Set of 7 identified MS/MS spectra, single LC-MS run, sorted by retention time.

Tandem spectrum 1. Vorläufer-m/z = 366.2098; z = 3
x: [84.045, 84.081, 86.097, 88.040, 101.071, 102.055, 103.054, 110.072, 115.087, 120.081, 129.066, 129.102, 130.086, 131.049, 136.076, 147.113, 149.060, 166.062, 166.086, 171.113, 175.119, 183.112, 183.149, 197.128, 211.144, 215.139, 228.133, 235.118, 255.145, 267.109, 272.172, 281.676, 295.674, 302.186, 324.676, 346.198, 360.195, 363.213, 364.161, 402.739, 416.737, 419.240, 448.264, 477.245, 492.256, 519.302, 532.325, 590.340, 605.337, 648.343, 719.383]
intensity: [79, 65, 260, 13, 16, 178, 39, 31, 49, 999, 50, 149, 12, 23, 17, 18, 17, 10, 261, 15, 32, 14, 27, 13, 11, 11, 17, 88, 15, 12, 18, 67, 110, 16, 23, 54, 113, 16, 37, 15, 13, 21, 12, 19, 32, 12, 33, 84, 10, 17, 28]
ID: AGVKPHELVF - very strong, 98%
Error: -0.1 ppm | Residues whose order the peaks leave open: A1-G2, K4-H6
Explained peaks: 84.045 [Imm-E-H2O], 84.081 [Imm-K-NH3], 86.097 [Imm-L/I], 101.071 [a2], 102.055 [Imm-E], 110.072 [Imm-H], 120.081 [Imm-F], 129.066 [b2], 166.086 [y1], 228.133 [b3], 235.118 [internal-PH], 267.109 [internal-HE], 295.674 [b6 2+], 360.195 [b7 2+], 363.213 [internal-KPH], 364.161 [internal-PHE], 416.737 [b8 2+], 477.245 [internal-PHEL], 492.256 [internal-KPHE], 590.340 [b6], 719.383 [b7]

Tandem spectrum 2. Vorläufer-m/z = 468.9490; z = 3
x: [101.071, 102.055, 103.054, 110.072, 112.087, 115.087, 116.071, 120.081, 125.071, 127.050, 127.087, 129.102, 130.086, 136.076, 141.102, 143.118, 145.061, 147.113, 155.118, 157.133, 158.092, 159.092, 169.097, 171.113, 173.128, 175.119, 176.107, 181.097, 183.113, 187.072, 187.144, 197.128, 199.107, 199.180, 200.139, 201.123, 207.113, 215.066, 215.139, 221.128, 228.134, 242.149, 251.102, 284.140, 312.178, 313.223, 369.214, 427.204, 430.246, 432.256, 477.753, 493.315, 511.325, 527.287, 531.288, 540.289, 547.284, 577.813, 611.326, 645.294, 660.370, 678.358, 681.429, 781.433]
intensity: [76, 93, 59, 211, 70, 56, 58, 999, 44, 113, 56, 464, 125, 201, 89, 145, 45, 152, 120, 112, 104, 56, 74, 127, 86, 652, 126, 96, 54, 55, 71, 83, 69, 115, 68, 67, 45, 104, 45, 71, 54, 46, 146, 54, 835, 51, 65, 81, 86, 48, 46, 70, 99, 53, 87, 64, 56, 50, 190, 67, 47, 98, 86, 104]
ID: KLAPTIGIAIDHR - very strong, 98%
Error: +0.2 ppm | Residues whose order the peaks leave open: K1-A3, P4-T5
Explained peaks: 110.072 [Imm-H], 112.087 [Imm-R-NH3], 158.092 [y1-NH3], 175.119 [y1], 197.128 [b4-NH3 2+], 242.149 [internal-GIA], 312.178 [y2], 313.223 [b3], 369.214 [internal-PTIG], 427.204 [y3], 493.315 [b5-H2O], 511.325 [b5], 540.289 [y4], 611.326 [y5], 681.429 [b7], 781.433 [y7]

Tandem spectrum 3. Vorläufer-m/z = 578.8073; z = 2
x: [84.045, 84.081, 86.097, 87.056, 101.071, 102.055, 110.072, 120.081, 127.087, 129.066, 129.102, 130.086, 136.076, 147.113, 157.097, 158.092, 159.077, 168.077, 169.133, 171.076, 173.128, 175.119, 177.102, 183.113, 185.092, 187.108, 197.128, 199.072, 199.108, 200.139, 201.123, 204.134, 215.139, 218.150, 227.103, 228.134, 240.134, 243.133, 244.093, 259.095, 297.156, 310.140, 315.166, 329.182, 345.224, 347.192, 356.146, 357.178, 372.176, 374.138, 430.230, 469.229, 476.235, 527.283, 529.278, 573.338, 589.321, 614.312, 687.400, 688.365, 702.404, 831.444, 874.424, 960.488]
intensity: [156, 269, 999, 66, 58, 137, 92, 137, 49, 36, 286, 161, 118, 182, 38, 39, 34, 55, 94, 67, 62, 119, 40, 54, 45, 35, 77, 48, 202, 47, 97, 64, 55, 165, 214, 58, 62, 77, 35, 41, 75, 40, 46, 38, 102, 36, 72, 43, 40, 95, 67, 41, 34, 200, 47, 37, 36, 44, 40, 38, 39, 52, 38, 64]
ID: VPEELLEEAK - very strong, 99%
Error: -2.0 ppm | Residues whose order the peaks leave open: none
Explained peaks: 84.045 [Imm-E-H2O], 84.081 [Imm-K-NH3], 86.097 [Imm-L/I], 102.055 [Imm-E], 129.102 [y1-H2O], 130.086 [y1-NH3], 147.113 [y1], 169.133 [a2], 197.128 [b2], 200.139 [y2-H2O], 201.123 [y2-NH3], 218.150 [y2], 329.182 [y3-H2O], 347.192 [y3], 356.146 [internal-PEE], 372.176 [internal-EEL], 469.229 [internal-PEEL], 476.235 [y4], 529.278 [y9 2+], 589.321 [y5], 702.404 [y6], 831.444 [y7], 960.488 [y8]

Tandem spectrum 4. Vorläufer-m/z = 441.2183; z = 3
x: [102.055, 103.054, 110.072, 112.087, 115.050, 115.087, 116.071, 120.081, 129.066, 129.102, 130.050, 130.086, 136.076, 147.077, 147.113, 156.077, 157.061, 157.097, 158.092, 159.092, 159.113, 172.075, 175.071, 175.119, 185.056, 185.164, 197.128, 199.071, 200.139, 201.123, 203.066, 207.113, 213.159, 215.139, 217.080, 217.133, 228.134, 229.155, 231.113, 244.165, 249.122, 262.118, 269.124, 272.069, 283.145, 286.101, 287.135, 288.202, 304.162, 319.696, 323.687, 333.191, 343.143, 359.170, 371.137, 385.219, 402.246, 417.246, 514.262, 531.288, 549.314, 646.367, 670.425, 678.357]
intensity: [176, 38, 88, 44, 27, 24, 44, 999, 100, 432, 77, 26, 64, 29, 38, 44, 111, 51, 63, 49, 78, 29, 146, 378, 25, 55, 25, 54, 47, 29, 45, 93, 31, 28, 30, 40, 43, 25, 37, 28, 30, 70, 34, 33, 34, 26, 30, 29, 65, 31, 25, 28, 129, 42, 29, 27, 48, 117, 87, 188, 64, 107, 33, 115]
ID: GVSSESEPFNLR - very strong, 98%
Error: +1.6 ppm | Residues whose order the peaks leave open: G1-V2, S3-E7
Explained peaks: 102.055 [Imm-E], 112.087 [Imm-R-NH3], 120.081 [Imm-F], 129.102 [a2], 147.077 [internal-SS-CO], 157.061 [internal-SS-H2O], 157.097 [b2], 158.092 [y1-NH3], 175.071 [internal-SS], 175.119 [y1], 199.071 [internal-SE-H2O], 200.139 [internal-NL-CO], 217.080 [internal-SE], 228.134 [internal-NL], 262.118 [internal-FN], 288.202 [y2], 323.687 [y5 2+], 359.170 [internal-PFN], 385.219 [y3-NH3], 402.246 [y3], 549.314 [y4], 646.367 [y5]

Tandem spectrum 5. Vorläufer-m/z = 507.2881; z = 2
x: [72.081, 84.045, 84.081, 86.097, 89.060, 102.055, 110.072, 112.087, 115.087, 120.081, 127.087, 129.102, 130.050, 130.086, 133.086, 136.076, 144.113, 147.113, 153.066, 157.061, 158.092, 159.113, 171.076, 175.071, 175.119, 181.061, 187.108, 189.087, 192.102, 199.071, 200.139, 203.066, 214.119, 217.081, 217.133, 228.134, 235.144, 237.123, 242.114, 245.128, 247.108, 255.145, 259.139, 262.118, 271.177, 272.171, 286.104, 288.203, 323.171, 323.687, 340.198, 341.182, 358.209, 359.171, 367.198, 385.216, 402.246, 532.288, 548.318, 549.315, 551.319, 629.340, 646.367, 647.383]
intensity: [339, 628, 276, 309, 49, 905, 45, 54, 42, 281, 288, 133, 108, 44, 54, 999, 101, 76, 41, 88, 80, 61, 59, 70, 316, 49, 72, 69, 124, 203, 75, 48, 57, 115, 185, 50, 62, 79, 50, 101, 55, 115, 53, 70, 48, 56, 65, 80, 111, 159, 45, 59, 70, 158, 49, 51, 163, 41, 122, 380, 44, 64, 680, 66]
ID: YTVVALGYK - strong, 85%
Error: +2.3 ppm | Residues whose order the peaks leave open: Y1-V4, A5-L6, G7-Y8
Explained peaks: 72.081 [Imm-V], 84.081 [Imm-K-NH3], 86.097 [Imm-L/I], 129.102 [y1-H2O], 130.086 [y1-NH3], 136.076 [Imm-Y], 147.113 [y1], 237.123 [a2], 247.108 [b2-H2O], 367.198 [y3], 551.319 [y5], 647.383 [b6]

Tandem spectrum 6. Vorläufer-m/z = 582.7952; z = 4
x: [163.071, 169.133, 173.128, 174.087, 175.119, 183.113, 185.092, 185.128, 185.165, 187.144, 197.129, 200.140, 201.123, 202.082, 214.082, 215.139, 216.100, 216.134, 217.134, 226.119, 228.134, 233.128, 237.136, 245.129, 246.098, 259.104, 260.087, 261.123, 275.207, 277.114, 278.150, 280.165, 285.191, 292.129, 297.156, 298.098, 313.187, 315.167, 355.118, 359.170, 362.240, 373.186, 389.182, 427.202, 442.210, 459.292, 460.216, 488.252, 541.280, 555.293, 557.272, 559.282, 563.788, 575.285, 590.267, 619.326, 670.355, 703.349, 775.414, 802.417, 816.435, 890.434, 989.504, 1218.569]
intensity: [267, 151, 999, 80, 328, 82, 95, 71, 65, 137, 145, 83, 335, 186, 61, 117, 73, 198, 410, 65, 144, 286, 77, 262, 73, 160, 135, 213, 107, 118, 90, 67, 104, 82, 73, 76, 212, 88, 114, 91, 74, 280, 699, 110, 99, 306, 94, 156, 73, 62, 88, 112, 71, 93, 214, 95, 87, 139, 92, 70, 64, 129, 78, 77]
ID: VPFQSLEALGC[Carbamidomethyl]HVDGVC[Carbamidomethyl]PSKK - strong, 90%
Error: +4.9 ppm | Residues whose order the peaks leave open: V1-P2, F3-S5, L6-C11, G15-V16
Explained peaks: 169.133 [a2], 197.129 [b2], 275.207 [y2], 362.240 [y3], 459.292 [y4], 541.280 [b5-H2O], 559.282 [b5], 563.788 [y10 2+], 619.326 [y5], 775.414 [y7], 890.434 [y8], 989.504 [y9]

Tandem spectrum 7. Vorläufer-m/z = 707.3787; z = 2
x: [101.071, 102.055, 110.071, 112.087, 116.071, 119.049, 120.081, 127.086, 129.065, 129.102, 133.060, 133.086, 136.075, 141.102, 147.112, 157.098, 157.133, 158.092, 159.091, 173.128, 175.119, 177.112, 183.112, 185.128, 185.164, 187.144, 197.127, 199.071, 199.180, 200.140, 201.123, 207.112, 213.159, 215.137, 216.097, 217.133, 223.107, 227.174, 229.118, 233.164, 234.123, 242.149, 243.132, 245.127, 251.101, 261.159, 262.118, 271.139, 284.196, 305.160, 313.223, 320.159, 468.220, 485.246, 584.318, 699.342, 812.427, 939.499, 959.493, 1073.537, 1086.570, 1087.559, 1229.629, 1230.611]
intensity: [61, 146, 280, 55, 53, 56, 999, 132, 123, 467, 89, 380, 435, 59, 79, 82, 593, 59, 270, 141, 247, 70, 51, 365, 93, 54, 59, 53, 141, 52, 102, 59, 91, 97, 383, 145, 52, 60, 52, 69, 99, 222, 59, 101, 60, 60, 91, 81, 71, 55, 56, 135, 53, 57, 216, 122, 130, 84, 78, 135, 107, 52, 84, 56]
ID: AIGVNFIDVYFR - very strong, 99%
Error: -1.7 ppm | Residues whose order the peaks leave open: A1-I2, Y10-F11
Explained peaks: 112.087 [Imm-R-NH3], 120.081 [Imm-F], 129.102 [internal-GV-CO], 136.075 [Imm-Y], 157.098 [internal-GV], 157.133 [a2], 158.092 [y1-NH3], 175.119 [y1], 185.128 [b2], 201.123 [internal-ID-CO], 229.118 [internal-ID], 233.164 [internal-FI-CO], 234.123 [internal-NF-CO], 242.149 [b3], 261.159 [internal-FI], 262.118 [internal-NF], 271.139 [internal-GVN], 305.160 [y2-NH3], 468.220 [y3-NH3], 485.246 [y3], 584.318 [y4], 699.342 [y5], 812.427 [y6], 959.493 [y7], 1073.537 [y8], 1229.629 [y10]

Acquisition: Peptides were produced with trypsin as the protease. Tandem mass spectra were obtained by HCD.